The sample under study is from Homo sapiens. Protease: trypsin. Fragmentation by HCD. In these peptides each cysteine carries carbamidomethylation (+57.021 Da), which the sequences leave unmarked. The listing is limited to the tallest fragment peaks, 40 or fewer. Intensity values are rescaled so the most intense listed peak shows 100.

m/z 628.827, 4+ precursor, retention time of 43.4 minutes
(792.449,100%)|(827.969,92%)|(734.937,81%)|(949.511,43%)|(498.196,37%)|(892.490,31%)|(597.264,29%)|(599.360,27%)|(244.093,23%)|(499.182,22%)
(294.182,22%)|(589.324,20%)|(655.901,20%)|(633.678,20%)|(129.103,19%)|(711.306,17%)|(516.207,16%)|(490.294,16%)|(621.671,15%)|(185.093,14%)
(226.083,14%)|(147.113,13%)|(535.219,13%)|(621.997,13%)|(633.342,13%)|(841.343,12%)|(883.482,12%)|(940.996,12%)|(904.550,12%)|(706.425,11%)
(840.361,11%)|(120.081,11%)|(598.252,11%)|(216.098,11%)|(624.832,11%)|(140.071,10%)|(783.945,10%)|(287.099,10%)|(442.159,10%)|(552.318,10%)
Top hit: QTNN(deam)GVNEADGTIHRPISVTLFK
Estimated confidence: favoured
Lower-ranked matches: QTN(deam)NGVNEADGTIHRPISVTLFK (outside chance)
The doubt is over which residue is modified.
Protein's organism: Homo sapiens
Measured neutral mass: 2511.279 Da
Explained peaks (best match): 147.11 y1 +K, 294.18 y2 +F, 904.55 y8, 599.36 y10^2 +HR, 655.90 y11^2 +I, 706.43 y12^2 +T, 734.94 y13^2 +G, 490.29 y13^3, 792.45 y14^2 +D, 827.97 y15^2 +A, 552.32 y15^3, 892.49 y16^2 +E, 949.51 y17^2 +N, 633.34 y17^3, 516.21 b5, 129.10 y1-18, 883.48 y16-18^2, 941.00 y17-17^2, 442.16 b4-17, 498.20 b5-18, 499.18 b5-17, 597.26 b6-18, 598.25 b6-17, 711.31 b7-18, 216.10 TN internal, 226.08 NE-18 internal, 244.09 NE internal, 287.10 NN(deam)G internal, 120.08 imm(F), 633.68 y17^3 isotope